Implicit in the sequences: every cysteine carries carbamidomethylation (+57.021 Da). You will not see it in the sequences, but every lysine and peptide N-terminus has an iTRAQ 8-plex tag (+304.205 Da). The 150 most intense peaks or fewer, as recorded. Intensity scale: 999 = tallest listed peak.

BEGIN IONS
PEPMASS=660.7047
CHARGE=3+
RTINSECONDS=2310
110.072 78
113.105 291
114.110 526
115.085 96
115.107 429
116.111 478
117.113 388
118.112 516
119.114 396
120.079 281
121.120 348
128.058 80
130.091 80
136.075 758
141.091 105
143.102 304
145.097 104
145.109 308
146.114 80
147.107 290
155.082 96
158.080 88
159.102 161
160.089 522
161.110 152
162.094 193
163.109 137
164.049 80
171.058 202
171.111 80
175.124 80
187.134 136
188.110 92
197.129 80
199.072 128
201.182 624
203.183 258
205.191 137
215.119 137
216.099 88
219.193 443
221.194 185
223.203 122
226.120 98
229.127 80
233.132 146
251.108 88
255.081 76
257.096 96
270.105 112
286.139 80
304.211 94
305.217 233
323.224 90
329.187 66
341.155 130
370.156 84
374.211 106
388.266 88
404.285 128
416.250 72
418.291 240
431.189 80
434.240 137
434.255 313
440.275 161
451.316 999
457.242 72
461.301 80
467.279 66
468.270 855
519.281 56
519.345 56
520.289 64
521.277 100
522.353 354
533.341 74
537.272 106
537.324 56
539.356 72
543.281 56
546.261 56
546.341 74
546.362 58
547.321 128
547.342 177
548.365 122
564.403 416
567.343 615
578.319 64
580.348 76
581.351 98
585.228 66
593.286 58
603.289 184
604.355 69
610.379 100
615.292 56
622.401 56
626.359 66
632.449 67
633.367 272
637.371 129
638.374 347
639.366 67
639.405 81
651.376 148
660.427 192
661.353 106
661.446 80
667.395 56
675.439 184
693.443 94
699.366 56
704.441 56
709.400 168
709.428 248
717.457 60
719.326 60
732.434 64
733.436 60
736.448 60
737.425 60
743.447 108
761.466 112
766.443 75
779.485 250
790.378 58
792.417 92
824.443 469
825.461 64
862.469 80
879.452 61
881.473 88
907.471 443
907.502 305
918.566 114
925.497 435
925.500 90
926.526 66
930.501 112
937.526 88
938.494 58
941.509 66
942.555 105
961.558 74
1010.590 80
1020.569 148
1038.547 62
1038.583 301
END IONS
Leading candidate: YVAADTLYSQIK
Match probability: 90%
Could also be: none in contention
Molecular formula: C77[13C]14H146N20[15N]2O26 | Error: -13.4 ppm | Matched intensity: 41% | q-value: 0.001 | Protein: Dystonin (Dst, Q91ZU6) | Location: 5841-5852 | Organism: Mus musculus | Precursor neutral mass: 1979.092 Da | Order not shown by the fragments: S9-Q10
Peak labels: y(1) 451.316 | b(1) 468.270 | imm. Y 136.075 | b(2) 567.343 | reporter 114.110 | reporter 118.112 | reporter 116.111 | b(5) 824.443 | b(6)-H2O 907.471 | b(6) 925.497 | reporter 115.107 | y(2) 564.403 | reporter 119.114 | reporter 117.113 | reporter 121.120 | b(3) 638.374 | b(7) 1038.583 | reporter 113.105 | y(4) 779.485 | b(4) 709.428 | y(3)-NH3 675.439 | a(1) 440.275 | b(7)-H2O 1020.569 | y(4)-H2O 761.466 | y(5) 942.555 | a(3) 610.379 | a(2) 539.356

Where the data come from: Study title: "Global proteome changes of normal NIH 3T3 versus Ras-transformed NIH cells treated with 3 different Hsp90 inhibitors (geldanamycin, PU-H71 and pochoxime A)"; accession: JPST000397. Sample origin: Mus musculus. Conditions of this sample: material: cultured fibroblast cells; time: 24 h treatment; medium: DMEM with 10% fetal bovine serum; mixed in run: normal NIH-3T3 and Ras-transformed NIH-3T3 cells treated with vehicle (DMSO), geldanamycin, PU-H71 or pochoxime A. Protein digestion was performed with trypsin. MS used: TripleTOF 5600.